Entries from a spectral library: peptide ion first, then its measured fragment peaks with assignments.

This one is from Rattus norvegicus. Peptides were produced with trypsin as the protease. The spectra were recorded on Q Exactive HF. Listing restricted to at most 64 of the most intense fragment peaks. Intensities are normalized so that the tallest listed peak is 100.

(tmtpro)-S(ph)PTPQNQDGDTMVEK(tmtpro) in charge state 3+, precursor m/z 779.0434
110.07/10
111.04/5
112.05/7
115.09/7
136.06/19
141.10/5
152.06/6
157.10/8
159.08/5
175.12/8
198.12/5 internal PQ-CO
203.12/7
216.10/8
217.08/9 internal DT
224.10/5
226.08/7
226.12/18 internal PQ
227.10/5
230.17/17
261.14/7
268.09/5
274.10/6 internal GDT
305.21/16 intact tag
340.16/8 internal PQN
357.19/7
374.24/31
388.29/11
451.32/67 y1
468.22/9 internal PQNQ
472.21/5 b1
528.31/6
548.37/7
549.19/5
554.32/31
562.35/16 y2-H2O
566.22/10
569.27/6 b2
572.34/34 b3-H3PO4
579.36/5
580.36/100 y2
583.25/11 internal PQNQD
619.41/5
626.29/10
651.30/7
652.30/83 b3-H2O
652.35/5
660.40/8
670.31/10 b3
679.43/71 y3
729.89/18
738.27/8
755.30/9
787.45/16
797.45/31 b5-H3PO4
810.47/27 y4
838.33/9
895.42/13 b5
911.51/15
1026.55/6 y6
1083.56/8 y7
1085.35/14
1174.64/6
1183.32/16
1198.42/7
Match confidence: 0.99

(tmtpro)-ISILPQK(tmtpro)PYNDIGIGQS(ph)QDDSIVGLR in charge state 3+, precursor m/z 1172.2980
138.05/71
144.07/7
168.07/24
175.12/19 y1
186.08/19
204.09/45
230.17/15
233.18/6
274.09/20
305.21/20 intact tag
345.22/13 y3
366.14/24
388.29/12
390.30/10 a1
418.30/34 b1
444.29/8 y4
451.32/9
505.33/20 b2
590.42/11 a3
600.40/7 b3-H2O
618.41/38 b3
644.41/47 y6
658.42/14 internal PQK(tmtpro)
703.50/5 a4
731.50/81 b4
759.43/26 y7
874.46/6 y8
956.61/9 b6
971.62/5
973.64/5
1002.52/12 y9
1071.54/10 y10-H3PO4
1147.61/11
1228.78/6
1232.79/13
1256.62/31 y12-H3PO4
1260.69/7
1360.91/11 a7
1369.71/7 y13-H3PO4
1388.91/62 b7
1426.73/31 y14-H3PO4
1539.81/26 y15-H3PO4
1649.02/7 b9
1654.83/6 y16-H3PO4
1763.06/9 b10
1878.09/45 b11
1991.18/12 b12
2029.00/8 y19-H3PO4
2048.20/18 b13
2161.28/15 b14
2461.30/8 y20-H3PO4
2669.39/12
2686.41/40 y22-H3PO4
2705.42/7
2799.50/8 y23-H3PO4
2999.62/7 y25-H3PO4
3239.74/5
3242.76/11
3256.77/19
3260.78/44
3399.88/25
3416.90/100
3434.91/19
3514.88/14 precursor
Match confidence: 0.99

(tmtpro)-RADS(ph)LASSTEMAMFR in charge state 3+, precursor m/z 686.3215
120.08/8 immonium F
158.09/4 y1-NH3
175.12/19 y1
231.16/4 b1^2
305.16/8 y2-NH3
431.26/6
436.20/4 y3-NH3
449.27/20
450.76/6 b6-H3PO4^2
491.26/5
518.32/9
524.26/8 y4
528.31/5
546.32/8
568.32/7
575.39/7
643.37/10
647.38/49 b3
655.30/21 y5
665.37/26
699.37/9
716.40/49 b4-H3PO4
735.39/4
756.46/18
784.35/12 y6
784.46/10
801.49/10
806.43/4
812.46/5
829.48/19 b5-H3PO4
872.53/6
885.39/12 y7
903.49/16
972.43/17 y8
985.57/4
987.55/5 b7-H3PO4
1001.46/6
1059.46/31 y9
1074.58/4 b8-H3PO4
1089.55/4
1130.49/24 y10
1175.63/4 b9-H3PO4
1243.58/16 y11
1286.66/4
1304.67/19 b10-H3PO4
1312.60/26 y12-H3PO4
1330.61/6
1402.65/5 b10
1435.71/11 b11-H3PO4
1498.66/5 y14-H3PO4
1506.75/10 b12-H3PO4
1780.82/12
1785.83/18
1798.83/58
1802.84/71
1816.85/15
1820.86/14
1826.83/9
1830.84/13
1848.85/4
1940.96/13
1958.97/100
1976.98/31
2056.95/6 precursor
Match confidence: 0.99

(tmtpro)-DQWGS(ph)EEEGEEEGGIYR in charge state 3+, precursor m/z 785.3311
115.09/11
136.08/10 immonium Y
141.10/10
143.08/15
147.08/15
159.08/10
159.09/32 immonium W
169.10/23
175.12/18 y1
187.07/15
214.12/17
226.12/14
228.10/18
230.17/9
238.12/18
240.13/9
241.08/15
252.13/19
256.09/12
321.16/10 y2-NH3
338.18/16 y2
376.25/11
380.19/34
385.14/11
406.21/13
420.24/33 b1
451.32/56
481.24/10
495.23/12
508.29/10 y4
522.36/44
548.30/66 b2
560.37/15
565.31/54 y5
593.39/48
619.32/11
694.35/40 y6
706.38/21 a3
708.42/54
734.38/50 b3
776.45/10
791.40/17 b4
819.45/11
823.39/20 y7
824.40/34
837.46/60
860.42/20 b5-H3PO4
908.50/61
953.44/12
962.47/23
979.54/22
990.46/13
1009.46/87 y9
1076.59/100
1118.50/16 b7-H3PO4
1119.51/18 b7-H3PO4 iso1
1121.49/11
1139.50/35
1159.63/41
1216.65/15
1242.66/62
1268.54/11
1455.77/41
1898.06/13
Match confidence: 0.99

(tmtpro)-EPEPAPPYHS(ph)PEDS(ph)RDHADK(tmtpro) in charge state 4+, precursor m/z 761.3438
110.07/12 immonium H
116.07/4
136.08/4 immonium Y
141.10/3
227.10/5 internal PE
230.17/5
305.21/7 intact tag
330.18/3
358.18/5 internal PPY
388.29/9
434.26/50 b1
451.32/15 y1
495.23/5 internal PPYH
531.31/4 b2
564.26/12
566.34/4 y2
632.36/5 a3
637.38/4 y3
659.35/4
660.35/86 b3
661.46/3
712.60/4
718.48/9
757.40/10 b4
774.44/9 y4
800.45/23 a5
810.43/7 b5-H2O
828.44/84 b5
905.38/4
1018.99/4
1114.59/20 y7-H3PO4
1185.61/5 b8
1229.61/7 y8-H3PO4
1391.69/7 b10-H3PO4
1423.72/16
1437.70/7
1455.71/47 y10-H3PO4
1521.82/5
1524.73/19
1542.75/5
1553.68/5 y10
1568.65/6
1586.66/7
1622.71/5 y11-H3PO4
1661.79/26
1759.77/7 y12-H3PO4
1824.85/12
1852.85/4
1858.83/7
1862.84/9
1903.90/5
1921.91/45
1939.92/8
2000.95/13
2018.96/100
2036.97/21
2098.93/7
2116.94/55 y15-H3PO4
2187.05/6
2685.26/5
2688.26/4
2691.27/7
2925.36/4
2943.37/10
Match confidence: 0.99